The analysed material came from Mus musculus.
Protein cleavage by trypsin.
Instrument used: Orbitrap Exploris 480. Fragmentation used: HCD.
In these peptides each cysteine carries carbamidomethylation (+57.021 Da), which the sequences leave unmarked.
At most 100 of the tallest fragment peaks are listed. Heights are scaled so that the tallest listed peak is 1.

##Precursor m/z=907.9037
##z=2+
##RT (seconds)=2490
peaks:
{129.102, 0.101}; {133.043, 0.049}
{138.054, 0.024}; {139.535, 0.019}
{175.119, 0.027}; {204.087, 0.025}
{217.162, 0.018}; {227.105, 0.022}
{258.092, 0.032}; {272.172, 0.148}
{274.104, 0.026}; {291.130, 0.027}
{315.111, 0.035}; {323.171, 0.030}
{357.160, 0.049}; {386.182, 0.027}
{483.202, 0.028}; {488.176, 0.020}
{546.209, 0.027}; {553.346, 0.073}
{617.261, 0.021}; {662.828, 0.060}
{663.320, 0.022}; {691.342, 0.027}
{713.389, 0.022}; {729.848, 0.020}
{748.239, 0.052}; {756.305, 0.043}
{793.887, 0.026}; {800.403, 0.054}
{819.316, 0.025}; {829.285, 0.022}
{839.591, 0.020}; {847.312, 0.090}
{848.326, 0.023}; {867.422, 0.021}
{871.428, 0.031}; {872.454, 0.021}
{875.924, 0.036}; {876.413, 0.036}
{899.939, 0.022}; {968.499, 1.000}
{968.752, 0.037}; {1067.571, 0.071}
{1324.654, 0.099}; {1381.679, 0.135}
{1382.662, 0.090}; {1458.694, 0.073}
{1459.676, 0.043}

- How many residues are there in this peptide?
  Length: 17 residues.

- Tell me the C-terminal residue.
  R (arginine).

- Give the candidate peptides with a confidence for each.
  1. SDACGPCVPASCPALPR [0.99]

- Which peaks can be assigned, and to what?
  y9: 968.499
y2: 272.172
y13: 1381.679
y12: 1324.654
b8: 847.312
y5: 553.346
y10: 1067.571
y12^2: 662.828
y7: 800.403
b7: 748.239
Imm-C(cam): 133.043
internal-PCV: 357.160
internal-CGP: 315.111
internal-PC: 258.092
y13^2: 691.342
y1: 175.119
b3: 274.104
a8: 819.316

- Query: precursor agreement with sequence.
  The theoretical m/z is 907.9028, which gives an error of +1.0 ppm.

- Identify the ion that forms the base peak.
  At m/z 968.499: y9, corresponding to the last 9 residues (PASCPALPR), charge 1+.